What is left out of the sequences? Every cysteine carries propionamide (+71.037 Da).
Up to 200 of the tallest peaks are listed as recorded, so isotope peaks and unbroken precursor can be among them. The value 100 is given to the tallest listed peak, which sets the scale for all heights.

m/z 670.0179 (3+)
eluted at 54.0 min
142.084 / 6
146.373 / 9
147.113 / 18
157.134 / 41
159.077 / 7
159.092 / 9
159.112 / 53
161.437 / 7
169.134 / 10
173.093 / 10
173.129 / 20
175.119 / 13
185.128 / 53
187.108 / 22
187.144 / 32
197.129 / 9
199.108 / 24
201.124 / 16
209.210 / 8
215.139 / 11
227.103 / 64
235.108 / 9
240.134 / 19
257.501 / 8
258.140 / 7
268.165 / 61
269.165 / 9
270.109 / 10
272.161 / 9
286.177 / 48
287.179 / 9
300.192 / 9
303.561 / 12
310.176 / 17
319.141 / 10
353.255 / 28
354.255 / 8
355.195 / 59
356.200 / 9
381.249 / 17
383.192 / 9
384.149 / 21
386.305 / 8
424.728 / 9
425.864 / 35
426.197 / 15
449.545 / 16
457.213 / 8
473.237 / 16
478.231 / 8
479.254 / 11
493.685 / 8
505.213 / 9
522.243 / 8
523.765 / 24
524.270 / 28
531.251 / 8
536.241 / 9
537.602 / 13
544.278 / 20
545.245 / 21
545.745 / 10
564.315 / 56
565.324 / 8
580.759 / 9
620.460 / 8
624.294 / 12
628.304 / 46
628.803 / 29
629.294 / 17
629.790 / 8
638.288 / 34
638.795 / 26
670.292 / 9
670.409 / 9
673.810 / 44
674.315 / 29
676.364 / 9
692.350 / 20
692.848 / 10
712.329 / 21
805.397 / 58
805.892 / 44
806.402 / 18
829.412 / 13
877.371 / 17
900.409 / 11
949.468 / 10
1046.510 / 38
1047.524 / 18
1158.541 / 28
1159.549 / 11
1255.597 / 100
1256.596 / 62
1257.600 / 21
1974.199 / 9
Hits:
1. LATLPEKPPAIDW(+31.99)AYYK, 90%
Mods: dioxidation on W13 | Elemental formula: C96H142N20O27 | Monoisotopic mass: 2007.0353 Da | Precursor error: -1.7 ppm | Matched intensity: 43% | Backbone bonds with an ion: 12 of 16 | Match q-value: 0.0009 | Precursor neutral mass: 2007.032 Da | Order not shown by the fragments: L1-A2, P5-E6, A10-I11, D12-W13
Peak annotations: 147.113 -> y1, 157.134 -> a2, 159.092 -> immonium W, 185.128 -> b2, 268.165 -> b3-H2O, 286.177 -> b3, 287.179 -> b3 isotope, 310.176 -> y2, 355.195 -> int PEK, 356.200 -> int PEK isotope, 381.249 -> b4-H2O, 473.237 -> y3, 522.243 -> y8-H2O^2+, 531.251 -> y8^2+, 544.278 -> y4, 628.304 -> y10^2+, 628.803 -> y10^2+ isotope, 692.350 -> y11^2+, 692.848 -> y11^2+ isotope, 712.329 -> int PPAIDW(+31.99), 805.397 -> y13^2+, 805.892 -> y13^2+ isotope, 877.371 -> y6, 1158.541 -> y9, 1159.549 -> y9 isotope, 1255.597 -> y10, 1256.596 -> y10 isotope, 1257.600 -> y10 2nd isotope

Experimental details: Sample from Bos taurus. Kidney cortex and medulla powder was lysed, separated by SDS-PAGE, and each lane cut into 10 slices for in-gel trypsin digestion. Peptides were run on EASY-nLC 1200 C18 nanoLC with a Q Exactive HF Orbitrap; slice data merged per animal. Recorded for this sample: strain: German Holstein; material: kidney cortex and medulla; medium: total mixed ration, 15% crude protein. Proteolysis was carried out with trypsin. MS/MS acquired on Q Exactive HF.